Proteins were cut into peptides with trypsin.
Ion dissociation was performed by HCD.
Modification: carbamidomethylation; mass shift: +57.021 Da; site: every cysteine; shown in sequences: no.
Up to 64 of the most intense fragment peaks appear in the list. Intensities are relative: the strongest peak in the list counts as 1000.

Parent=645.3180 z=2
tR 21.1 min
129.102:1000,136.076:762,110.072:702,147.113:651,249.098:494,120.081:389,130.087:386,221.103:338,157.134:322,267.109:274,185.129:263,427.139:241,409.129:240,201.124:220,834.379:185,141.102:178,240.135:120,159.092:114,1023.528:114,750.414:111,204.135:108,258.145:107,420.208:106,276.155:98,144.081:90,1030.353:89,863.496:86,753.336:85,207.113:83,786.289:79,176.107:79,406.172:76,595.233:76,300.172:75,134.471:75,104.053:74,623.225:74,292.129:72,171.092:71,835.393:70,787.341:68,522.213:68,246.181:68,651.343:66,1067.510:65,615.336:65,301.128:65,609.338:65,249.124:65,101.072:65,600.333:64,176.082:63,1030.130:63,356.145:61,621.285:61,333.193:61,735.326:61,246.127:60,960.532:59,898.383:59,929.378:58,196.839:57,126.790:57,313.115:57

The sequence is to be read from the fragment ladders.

Precursor record: m/z 645.3180 | charge 2+ | neutral mass 1288.621 Da.

y-ion ladder, read starting at the C-terminus, from H2O plus a proton (19.018):
y1 147.113: +128.095 = K
y2 246.181: +99.068 = V
y? 651.343: +405.162 = an unresolved gap
y? 750.414: +99.071 = V
y? 863.496: +113.082 = L/I
y? 1023.528: +160.032 = C(+57.02)
Delta (MH+ - last y): 266.10 = a mass that would fit E + H

Reading from the N-terminal end, the b series starts at a proton (1.007):
b2 267.109: +266.102 = a mass that would fit E + H
b3 427.139: +160.030 = C(+57.02)
b? 753.336: +326.197 = an unresolved gap

Between the cleavages of b 753.336 and y 651.343, by the precursor mass: 114.04 = N
Between the cleavages of b 753.336 and y 246.181, by the precursor mass: 291.12 = a mass that would fit Q + Y

That gives <gap 266.102>CLVN<gap 291.12>VK; these steps do not settle the rest. L = Leu or Ile.

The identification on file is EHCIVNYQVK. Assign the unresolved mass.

266.102 = EH (calculated 266.102)
291.12 = YQ (calculated 291.122)
Its calculated mass is 1288.623 Da, and the precursor gives 1288.621.

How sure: 0.99
Peak annotations: [(101.072, "imm. Q"), (110.072, "imm. H"), (129.102, "y1-H2O"), (130.087, "y1-NH3"), (136.076, "imm. Y"), (147.113, "y1"), (246.181, "y2"), (249.098, "b2-H2O"), (267.109, "b2"), (292.129, "YQ internal"), (406.172, "NYQ internal"), (409.129, "b3-H2O"), (427.139, "b3"), (522.213, "b4-H2O"), (621.285, "b5-H2O"), (651.343, "y5"), (735.326, "b6-H2O"), (750.414, "y6"), (753.336, "b6"), (863.496, "y7"), (898.383, "b7-H2O"), (1023.528, "y8")]